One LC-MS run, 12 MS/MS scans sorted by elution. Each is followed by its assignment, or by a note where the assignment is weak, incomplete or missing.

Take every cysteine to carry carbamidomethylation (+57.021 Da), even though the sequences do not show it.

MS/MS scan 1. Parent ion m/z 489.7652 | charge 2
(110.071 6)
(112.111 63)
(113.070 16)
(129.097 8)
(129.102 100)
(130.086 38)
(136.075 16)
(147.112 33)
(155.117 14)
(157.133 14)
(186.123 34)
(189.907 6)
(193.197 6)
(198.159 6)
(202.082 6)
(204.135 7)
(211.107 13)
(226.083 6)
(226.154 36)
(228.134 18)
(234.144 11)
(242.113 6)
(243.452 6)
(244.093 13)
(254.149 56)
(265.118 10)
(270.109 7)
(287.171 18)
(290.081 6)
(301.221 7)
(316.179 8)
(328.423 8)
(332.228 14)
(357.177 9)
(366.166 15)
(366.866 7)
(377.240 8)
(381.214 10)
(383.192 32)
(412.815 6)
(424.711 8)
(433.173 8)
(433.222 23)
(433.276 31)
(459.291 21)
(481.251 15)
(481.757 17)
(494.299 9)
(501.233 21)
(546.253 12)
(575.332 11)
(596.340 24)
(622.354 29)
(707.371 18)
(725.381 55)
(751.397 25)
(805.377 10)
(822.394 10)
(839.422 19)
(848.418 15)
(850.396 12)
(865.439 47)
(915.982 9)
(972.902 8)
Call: [Delta:H(2)C(2)]-INEYTGKK
How sure: 25%
Alternative assignments: none in contention
Measured neutral mass: 977.516 Da
Fragment matches:
m/z 112.111: a(1)+
m/z 129.102: y(1)-H2O+
m/z 130.086: y(1)-NH3+
m/z 136.075: imm(Y)
m/z 147.112: y(1)+
m/z 186.123: int(GK)
m/z 226.083: int(NE-H2O)
m/z 226.154: a(2)+
m/z 244.093: int(NE)
m/z 254.149: b(2)+
m/z 265.118: int(YT)
m/z 287.171: int(TGK)
m/z 332.228: y(3)+
m/z 366.166: b(3)-NH3+
m/z 383.192: b(3)+
m/z 433.276: y(4)+
m/z 481.251: prec-NH3++
m/z 481.757: prec-NH3++ isotope
m/z 546.253: b(4)+
m/z 596.340: y(5)+
m/z 707.371: y(6)-H2O+
m/z 725.381: y(6)+
m/z 822.394: y(7)-NH3+
m/z 839.422: y(7)+

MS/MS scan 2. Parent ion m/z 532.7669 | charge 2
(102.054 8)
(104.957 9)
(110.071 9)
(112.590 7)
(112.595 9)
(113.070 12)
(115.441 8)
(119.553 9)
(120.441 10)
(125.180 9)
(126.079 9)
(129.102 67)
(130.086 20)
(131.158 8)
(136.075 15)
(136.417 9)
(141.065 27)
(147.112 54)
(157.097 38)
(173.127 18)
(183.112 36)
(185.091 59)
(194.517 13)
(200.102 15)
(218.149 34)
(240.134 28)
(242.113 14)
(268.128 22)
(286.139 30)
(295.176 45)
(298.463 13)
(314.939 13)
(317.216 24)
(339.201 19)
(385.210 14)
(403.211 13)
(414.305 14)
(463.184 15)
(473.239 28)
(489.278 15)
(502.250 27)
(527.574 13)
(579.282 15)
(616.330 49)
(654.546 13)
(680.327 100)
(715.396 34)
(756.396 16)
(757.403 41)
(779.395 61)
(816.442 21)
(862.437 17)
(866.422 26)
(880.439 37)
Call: [Delta:H(2)C(2)]-TGTVTM[Oxidation]DVAK
How sure: 70%
Alternative assignments: none in contention
Measured neutral mass: 1063.519 Da
Fragment matches:
m/z 129.102: y(1)-H2O+
m/z 130.086: y(1)-NH3+
m/z 147.112: y(1)+
m/z 157.097: a(2)+
m/z 185.091: b(2)+
m/z 218.149: y(2)+
m/z 268.128: b(3)-H2O+
m/z 286.139: b(3)+
m/z 317.216: y(3)+
m/z 385.210: b(4)+
m/z 463.184: int(VTM[Oxidation]D)
m/z 579.282: y(5)+
m/z 616.330: y(6)-CH4SO+
m/z 680.327: y(6)+
m/z 715.396: y(7)-CH4SO+
m/z 779.395: y(7)+
m/z 816.442: y(8)-CH4SO+
m/z 862.437: y(8)-H2O+
m/z 880.439: y(8)+

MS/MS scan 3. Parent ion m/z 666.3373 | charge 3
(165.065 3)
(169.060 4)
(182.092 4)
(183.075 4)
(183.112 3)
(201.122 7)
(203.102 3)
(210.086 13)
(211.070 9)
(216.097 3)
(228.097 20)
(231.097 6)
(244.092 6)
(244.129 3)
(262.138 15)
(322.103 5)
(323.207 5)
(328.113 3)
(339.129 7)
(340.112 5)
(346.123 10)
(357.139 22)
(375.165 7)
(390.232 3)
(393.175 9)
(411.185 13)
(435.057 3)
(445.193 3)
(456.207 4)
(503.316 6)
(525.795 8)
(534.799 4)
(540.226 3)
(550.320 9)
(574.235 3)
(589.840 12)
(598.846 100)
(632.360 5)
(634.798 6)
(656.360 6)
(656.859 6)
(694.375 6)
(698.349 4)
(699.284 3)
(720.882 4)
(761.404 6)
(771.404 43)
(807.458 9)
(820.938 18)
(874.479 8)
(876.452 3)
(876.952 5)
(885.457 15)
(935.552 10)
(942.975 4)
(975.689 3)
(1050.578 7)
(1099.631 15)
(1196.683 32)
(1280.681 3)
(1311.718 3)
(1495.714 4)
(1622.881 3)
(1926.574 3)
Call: [Acetyl]-ANEVTEDPPKIEELKDK
How sure: 55%
Alternative assignments: none in contention
Measured neutral mass: 1995.990 Da
Fragment matches:
m/z 183.112: int(VT-H2O)
m/z 201.122: int(VT)
m/z 203.102: int(TE-CO)
m/z 210.086: b(2)-H2O+
m/z 211.070: b(2)-NH3+
m/z 216.097: int(NE-CO)
m/z 228.097: b(2)+
m/z 231.097: int(TE)
m/z 244.092: int(NE)
m/z 244.129: y(2)-H2O+
m/z 262.138: y(2)+
m/z 323.207: int(PPK)
m/z 328.113: int(TED-H2O)
m/z 339.129: b(3)-H2O+
m/z 340.112: b(3)-NH3+
m/z 346.123: int(TED)
m/z 357.139: b(3)+
m/z 390.232: y(3)+
m/z 445.193: int(VTED)
m/z 456.207: b(4)+
m/z 503.316: y(4)+
m/z 540.226: b(5)-NH3+
m/z 550.320: y(9)++
m/z 589.840: y(10)-H2O++
m/z 598.846: y(10)++
m/z 632.360: y(5)+
m/z 656.360: y(11)++
m/z 656.859: y(11)++ isotope
m/z 694.375: int(PPKIEE)
m/z 720.882: y(12)++
m/z 761.404: y(6)+
m/z 771.404: y(13)++
m/z 820.938: y(14)++
m/z 874.479: y(7)+
m/z 876.452: y(15)-H2O++
m/z 876.952: y(15)-NH3++
m/z 885.457: y(15)++
m/z 1099.631: y(9)+
m/z 1196.683: y(10)+
m/z 1311.718: y(11)+

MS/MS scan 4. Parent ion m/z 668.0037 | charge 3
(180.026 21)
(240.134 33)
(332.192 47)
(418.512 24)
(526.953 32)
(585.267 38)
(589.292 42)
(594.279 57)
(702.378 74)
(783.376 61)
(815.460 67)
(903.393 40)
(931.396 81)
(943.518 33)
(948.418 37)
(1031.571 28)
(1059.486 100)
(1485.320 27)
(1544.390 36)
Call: FEYRN[Deamidated]GYKQLLQEGQK
How sure: 80%
Alternative assignments: none in contention
Measured neutral mass: 2000.989 Da
Fragment matches:
m/z 332.192: y(3)+
m/z 585.267: b(9)-H2O++
m/z 589.292: y(5)+
m/z 594.279: b(9)++
m/z 702.378: y(6)+
m/z 815.460: y(7)+
m/z 903.393: a(7)+
m/z 931.396: b(7)+
m/z 943.518: y(8)+
m/z 1059.486: b(8)+

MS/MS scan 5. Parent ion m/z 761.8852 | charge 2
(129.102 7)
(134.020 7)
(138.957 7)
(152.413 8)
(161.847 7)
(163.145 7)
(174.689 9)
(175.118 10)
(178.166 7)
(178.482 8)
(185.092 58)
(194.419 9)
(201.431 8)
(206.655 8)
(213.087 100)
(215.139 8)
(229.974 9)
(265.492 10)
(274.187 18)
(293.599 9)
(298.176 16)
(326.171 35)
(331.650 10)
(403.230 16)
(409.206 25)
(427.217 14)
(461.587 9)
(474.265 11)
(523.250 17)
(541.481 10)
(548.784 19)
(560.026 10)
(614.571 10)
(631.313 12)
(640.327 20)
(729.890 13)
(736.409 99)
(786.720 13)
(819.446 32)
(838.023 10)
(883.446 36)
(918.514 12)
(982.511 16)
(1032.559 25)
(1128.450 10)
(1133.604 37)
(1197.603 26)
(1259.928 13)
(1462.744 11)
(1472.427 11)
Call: [Delta:H(2)C(2)]-DALTNVM[Oxidation]PHVEVR
How sure: 90%
Alternative assignments: none in contention
Modified residues: an acetaldehyde adduct on the N-terminus and oxidation on M7
Calculated monoisotopic mass: 1521.7610 Da
Measured neutral mass: 1521.756 Da
Fragment matches:
m/z 175.118: y(1)+
m/z 185.092: a(2)+
m/z 213.087: b(2)+
m/z 215.139: int(LT)
m/z 274.187: y(2)+
m/z 298.176: a(3)+
m/z 326.171: b(3)+
m/z 403.230: y(3)+
m/z 409.206: b(4)-H2O+
m/z 427.217: b(4)+
m/z 523.250: b(5)-H2O+
m/z 548.784: y(9)++
m/z 640.327: b(6)+
m/z 729.890: prec-CH4SO++
m/z 736.409: y(6)+
m/z 819.446: y(7)-CH4SO+
m/z 883.446: y(7)+
m/z 918.514: y(8)-CH4SO+
m/z 982.511: y(8)+
m/z 1032.559: y(9)-CH4SO+
m/z 1133.604: y(10)-CH4SO+
m/z 1197.603: y(10)+

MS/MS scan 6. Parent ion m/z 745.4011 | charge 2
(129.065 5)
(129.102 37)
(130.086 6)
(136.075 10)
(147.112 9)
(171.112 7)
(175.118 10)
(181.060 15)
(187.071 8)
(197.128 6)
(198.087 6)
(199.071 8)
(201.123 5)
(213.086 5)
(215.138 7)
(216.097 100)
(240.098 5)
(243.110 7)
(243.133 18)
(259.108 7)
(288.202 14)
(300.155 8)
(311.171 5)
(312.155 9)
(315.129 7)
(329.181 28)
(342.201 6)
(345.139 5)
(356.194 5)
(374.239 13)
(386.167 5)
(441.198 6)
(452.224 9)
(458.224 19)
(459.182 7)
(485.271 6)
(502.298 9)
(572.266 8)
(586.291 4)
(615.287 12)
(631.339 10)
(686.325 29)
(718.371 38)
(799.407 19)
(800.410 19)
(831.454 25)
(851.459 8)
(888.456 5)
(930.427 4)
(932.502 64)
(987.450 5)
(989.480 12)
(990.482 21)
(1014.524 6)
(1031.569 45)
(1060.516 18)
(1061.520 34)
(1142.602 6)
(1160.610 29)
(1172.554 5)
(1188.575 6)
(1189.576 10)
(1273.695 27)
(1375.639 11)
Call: SQLEVTLSEQNIK via the M+1 peak
How sure: 99%
Alternative assignments: none in contention
Modified residues: none
Calculated monoisotopic mass: 1487.7831 Da
Measured neutral mass: 1488.788 Da (M+1 peak)
Fragment matches:
m/z 129.102: y(1)-H2O+
m/z 130.086: y(1)-NH3+
m/z 147.112: y(1)+
m/z 197.128: int(TL-H2O)
m/z 198.087: b(2)-H2O+
m/z 199.071: b(2)-NH3+
m/z 201.123: int(VT)
m/z 215.138: int(TL)
m/z 216.097: b(2)+
m/z 243.110: int(QN)
m/z 243.133: int(LE)
m/z 311.171: b(3)-H2O+
m/z 312.155: b(3)-NH3+
m/z 329.181: b(3)+
m/z 342.201: int(LEV)
m/z 345.139: int(SEQ)
m/z 356.194: int(QNI)
m/z 374.239: y(3)+
m/z 441.198: b(4)-NH3+
m/z 458.224: b(4)+
m/z 459.182: int(SEQN)
m/z 485.271: y(4)-NH3+
m/z 502.298: y(4)+
m/z 631.339: y(5)+
m/z 718.371: y(6)+
m/z 831.454: y(7)+
m/z 932.502: y(8)+
m/z 1031.569: y(9)+
m/z 1142.602: y(10)-H2O+
m/z 1160.610: y(10)+
m/z 1273.695: y(11)+

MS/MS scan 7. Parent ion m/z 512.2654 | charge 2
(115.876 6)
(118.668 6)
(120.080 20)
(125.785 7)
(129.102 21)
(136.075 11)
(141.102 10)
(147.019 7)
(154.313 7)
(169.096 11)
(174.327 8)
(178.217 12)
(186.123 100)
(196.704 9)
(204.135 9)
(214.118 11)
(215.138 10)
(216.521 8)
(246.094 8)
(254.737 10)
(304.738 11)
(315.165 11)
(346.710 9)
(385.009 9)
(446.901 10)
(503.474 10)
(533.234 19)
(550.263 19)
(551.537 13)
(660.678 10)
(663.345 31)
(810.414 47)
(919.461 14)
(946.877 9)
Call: NVFLW[Dioxidation]QGK
How sure: 90%
Alternative assignments: none in contention
Modified residues: dioxidation on W5
Calculated monoisotopic mass: 1022.5185 Da
Measured neutral mass: 1022.516 Da
Fragment matches:
m/z 120.080: imm(F)
m/z 129.102: y(1)-H2O+
m/z 186.123: a(2)+
m/z 204.135: y(2)+
m/z 214.118: b(2)+
m/z 315.165: y(3)-NH3+
m/z 533.234: y(4)-NH3+
m/z 550.263: y(4)+
m/z 663.345: y(5)+
m/z 810.414: y(6)+

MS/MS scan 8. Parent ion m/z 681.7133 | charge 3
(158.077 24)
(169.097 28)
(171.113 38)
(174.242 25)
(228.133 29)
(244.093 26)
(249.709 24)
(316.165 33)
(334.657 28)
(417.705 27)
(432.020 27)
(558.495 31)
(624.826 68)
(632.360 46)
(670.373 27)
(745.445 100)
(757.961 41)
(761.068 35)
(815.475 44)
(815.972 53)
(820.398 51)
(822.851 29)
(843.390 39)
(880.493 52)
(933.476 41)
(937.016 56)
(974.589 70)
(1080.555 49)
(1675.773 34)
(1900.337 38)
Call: GLNEN[Deamidated]DKALITKLGTDIVK
How sure: 85%
Alternative assignments: none in contention
Modified residues: deamidation on N5
Calculated monoisotopic mass: 2042.1259 Da
Measured neutral mass: 2042.118 Da
Fragment matches:
m/z 171.113: b(2)+
m/z 632.360: y(6)+
m/z 745.445: y(7)+
m/z 757.961: y(14)++
m/z 815.475: y(15)++
m/z 815.972: y(15)++ isotope
m/z 843.390: b(8)+
m/z 937.016: y(17)++
m/z 974.589: y(9)+

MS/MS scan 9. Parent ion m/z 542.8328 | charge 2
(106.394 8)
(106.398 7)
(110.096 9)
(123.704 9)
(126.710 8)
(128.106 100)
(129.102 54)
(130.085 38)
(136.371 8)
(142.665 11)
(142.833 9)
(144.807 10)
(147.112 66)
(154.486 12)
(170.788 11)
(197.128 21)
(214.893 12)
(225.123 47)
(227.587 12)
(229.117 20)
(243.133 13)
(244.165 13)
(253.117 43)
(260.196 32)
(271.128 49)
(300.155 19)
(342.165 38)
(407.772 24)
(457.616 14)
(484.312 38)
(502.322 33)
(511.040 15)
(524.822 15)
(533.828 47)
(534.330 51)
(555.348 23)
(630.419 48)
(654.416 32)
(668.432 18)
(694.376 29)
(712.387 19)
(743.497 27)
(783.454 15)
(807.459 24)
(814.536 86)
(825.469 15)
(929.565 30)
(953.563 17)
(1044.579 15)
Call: [Acetyl]-LDAIKEILK
How sure: 90%
Alternative assignments: none in contention
Modified residues: acetylation on the N-terminus
Calculated monoisotopic mass: 1083.6540 Da
Measured neutral mass: 1083.651 Da
Fragment matches:
m/z 128.106: a(1)+
m/z 129.102: y(1)-H2O+
m/z 130.085: y(1)-NH3+
m/z 147.112: y(1)+
m/z 243.133: a(2)+
m/z 253.117: b(2)-H2O+
m/z 260.196: y(2)+
m/z 271.128: b(2)+
m/z 300.155: int(DAI)
m/z 342.165: b(3)+
m/z 407.772: y(7)++
m/z 484.312: y(4)-H2O+
m/z 502.322: y(4)+
m/z 533.828: prec-H2O++
m/z 534.330: prec-H2O++ isotope
m/z 630.419: y(5)+
m/z 694.376: b(6)-H2O+
m/z 712.387: b(6)+
m/z 743.497: y(6)+
m/z 807.459: b(7)-H2O+
m/z 814.536: y(7)+
m/z 825.469: b(7)+
m/z 929.565: y(8)+

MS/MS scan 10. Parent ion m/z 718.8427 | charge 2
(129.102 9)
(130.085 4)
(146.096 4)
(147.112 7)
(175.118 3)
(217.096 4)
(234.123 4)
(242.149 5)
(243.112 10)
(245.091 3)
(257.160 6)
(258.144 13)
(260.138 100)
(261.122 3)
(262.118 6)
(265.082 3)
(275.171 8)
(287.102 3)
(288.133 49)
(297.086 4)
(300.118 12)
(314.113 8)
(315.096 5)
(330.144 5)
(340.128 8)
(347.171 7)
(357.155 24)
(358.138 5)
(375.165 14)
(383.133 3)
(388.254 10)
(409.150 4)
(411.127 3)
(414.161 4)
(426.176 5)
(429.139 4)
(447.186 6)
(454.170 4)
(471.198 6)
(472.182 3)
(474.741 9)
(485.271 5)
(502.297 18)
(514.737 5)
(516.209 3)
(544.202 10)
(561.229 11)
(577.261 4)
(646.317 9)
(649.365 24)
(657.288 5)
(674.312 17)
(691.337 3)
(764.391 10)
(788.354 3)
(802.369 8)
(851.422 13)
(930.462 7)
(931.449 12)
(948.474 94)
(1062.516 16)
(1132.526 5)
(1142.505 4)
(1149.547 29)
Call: [Delta:H(2)C(2)]-NFSNPSDFNLQK
How sure: 85%
Alternative assignments: none in contention
Modified residues: an acetaldehyde adduct on the N-terminus
Calculated monoisotopic mass: 1435.6732 Da
Measured neutral mass: 1435.671 Da
Fragment matches:
m/z 129.102: y(1)-H2O+
m/z 130.085: y(1)-NH3+
m/z 147.112: y(1)+
m/z 234.123: int(FN-CO)
m/z 242.149: int(LQ)
m/z 257.160: y(2)-H2O+
m/z 258.144: y(2)-NH3+
m/z 260.138: a(2)+
m/z 262.118: int(FN)
m/z 275.171: y(2)+
m/z 288.133: b(2)+
m/z 300.118: int(PSD)
m/z 347.171: a(3)+
m/z 357.155: b(3)-H2O+
m/z 358.138: b(3)-NH3+
m/z 375.165: b(3)+
m/z 388.254: y(3)+
m/z 414.161: int(NPSD)
m/z 447.186: int(PSDF)
m/z 471.198: b(4)-H2O+
m/z 472.182: b(4)-NH3+
m/z 474.741: y(8)++
m/z 485.271: y(4)-NH3+
m/z 502.297: y(4)+
m/z 561.229: int(PSDFN)
m/z 649.365: y(5)+
m/z 674.312: int(PSDFNL)
m/z 764.391: y(6)+
m/z 851.422: y(7)+
m/z 930.462: y(8)-H2O+
m/z 931.449: y(8)-NH3+
m/z 948.474: y(8)+
m/z 1062.516: y(9)+
m/z 1132.526: y(10)-NH3+
m/z 1149.547: y(10)+

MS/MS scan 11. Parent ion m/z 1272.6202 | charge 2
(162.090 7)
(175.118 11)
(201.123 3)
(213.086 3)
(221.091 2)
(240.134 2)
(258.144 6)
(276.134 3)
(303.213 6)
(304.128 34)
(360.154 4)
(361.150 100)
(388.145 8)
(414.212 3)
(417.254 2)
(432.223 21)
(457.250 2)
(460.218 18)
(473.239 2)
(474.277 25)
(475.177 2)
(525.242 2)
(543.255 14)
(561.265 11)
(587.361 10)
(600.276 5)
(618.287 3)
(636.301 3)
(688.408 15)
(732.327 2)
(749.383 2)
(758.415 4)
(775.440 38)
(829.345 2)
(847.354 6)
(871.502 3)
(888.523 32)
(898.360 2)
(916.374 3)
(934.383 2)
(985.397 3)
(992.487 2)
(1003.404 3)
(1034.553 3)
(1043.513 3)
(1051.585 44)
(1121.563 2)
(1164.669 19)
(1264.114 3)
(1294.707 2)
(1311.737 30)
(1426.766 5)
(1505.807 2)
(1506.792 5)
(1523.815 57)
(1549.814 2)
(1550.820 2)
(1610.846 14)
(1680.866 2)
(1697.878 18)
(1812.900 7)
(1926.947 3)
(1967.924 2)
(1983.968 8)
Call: [Delta:H(2)C(2)]-GGYGVTGNDSSPDFLYLSTIGNKR
How sure: 90%
Alternative assignments: none in contention
Modified residues: an acetaldehyde adduct on the N-terminus
Calculated monoisotopic mass: 2543.2292 Da
Measured neutral mass: 2543.226 Da
Fragment matches:
m/z 175.118: y(1)+
m/z 201.123: int(VT)
m/z 213.086: int(PD)
m/z 221.091: int(GY)
m/z 240.134: int(GVT-H2O)
m/z 258.144: int(GVT)
m/z 276.134: a(3)+
m/z 303.213: y(2)+
m/z 304.128: b(3)+
m/z 360.154: int(PDF)
m/z 361.150: b(4)+
m/z 388.145: int(TGND)
m/z 417.254: y(3)+
m/z 432.223: a(5)+
m/z 457.250: y(4)-NH3+
m/z 460.218: b(5)+
m/z 473.239: int(PDFL)
m/z 474.277: y(4)+
m/z 543.255: b(6)-H2O+
m/z 561.265: b(6)+
m/z 587.361: y(5)+
m/z 600.276: b(7)-H2O+
m/z 618.287: b(7)+
m/z 636.301: int(PDFLY)
m/z 688.408: y(6)+
m/z 732.327: b(8)+
m/z 749.383: int(PDFLYL)
m/z 758.415: y(7)-NH3+
m/z 775.440: y(7)+
m/z 829.345: b(9)-H2O+
m/z 847.354: b(9)+
m/z 871.502: y(8)-NH3+
m/z 888.523: y(8)+
m/z 916.374: b(10)-H2O+
m/z 934.383: b(10)+
m/z 992.487: y(18)++
m/z 1003.404: b(11)-H2O+
m/z 1034.553: y(9)-NH3+
m/z 1051.585: y(9)+
m/z 1164.669: y(10)+
m/z 1264.114: prec-NH3++
m/z 1294.707: y(11)-NH3+
m/z 1311.737: y(11)+
m/z 1426.766: y(12)+
m/z 1505.807: y(13)-H2O+
m/z 1506.792: y(13)-NH3+
m/z 1523.815: y(13)+
m/z 1610.846: y(14)+
m/z 1680.866: y(15)-NH3+
m/z 1697.878: y(15)+
m/z 1812.900: y(16)+
m/z 1926.947: y(17)+
m/z 1983.968: y(18)+

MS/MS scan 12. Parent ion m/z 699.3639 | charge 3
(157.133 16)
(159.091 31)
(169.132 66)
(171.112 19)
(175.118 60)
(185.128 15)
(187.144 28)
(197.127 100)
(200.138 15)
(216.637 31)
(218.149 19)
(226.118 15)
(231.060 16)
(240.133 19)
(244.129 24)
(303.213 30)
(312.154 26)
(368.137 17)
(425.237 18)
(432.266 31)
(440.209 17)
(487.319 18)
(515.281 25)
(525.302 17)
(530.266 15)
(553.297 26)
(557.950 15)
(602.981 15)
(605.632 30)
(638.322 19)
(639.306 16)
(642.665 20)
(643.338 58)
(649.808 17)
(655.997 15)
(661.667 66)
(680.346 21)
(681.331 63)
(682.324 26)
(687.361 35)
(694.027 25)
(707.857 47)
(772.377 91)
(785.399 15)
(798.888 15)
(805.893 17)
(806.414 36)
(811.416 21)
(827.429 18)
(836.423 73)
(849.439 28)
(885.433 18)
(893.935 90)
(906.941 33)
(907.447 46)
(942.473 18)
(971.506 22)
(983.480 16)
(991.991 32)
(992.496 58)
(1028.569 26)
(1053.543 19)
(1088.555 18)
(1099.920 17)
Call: [Delta:H(2)C(2)]-LGIDKEELYWYLDTRR
How sure: 75%
Alternative assignments: none in contention
Measured neutral mass: 2095.070 Da
Fragment matches:
m/z 159.091: imm(W)
m/z 169.132: a(2)+
m/z 171.112: int(GI)
m/z 175.118: y(1)+
m/z 197.127: b(2)+
m/z 216.637: y(3)++
m/z 244.129: int(DK)
m/z 425.237: b(4)+
m/z 432.266: y(3)+
m/z 530.266: y(4)-NH3+
m/z 643.338: y(9)++
m/z 707.857: y(10)++
m/z 772.377: y(11)++
m/z 806.414: y(6)-NH3+
m/z 811.416: b(7)+
m/z 836.423: y(12)++
m/z 893.935: y(13)++
m/z 992.496: y(7)-NH3+

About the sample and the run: The sample is from Flavobacterium johnsoniae UW101. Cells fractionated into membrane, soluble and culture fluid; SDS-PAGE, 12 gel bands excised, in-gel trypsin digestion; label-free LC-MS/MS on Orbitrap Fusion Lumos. The proteins had been digested by trypsin. Instrument of acquisition: Orbitrap Fusion Lumos.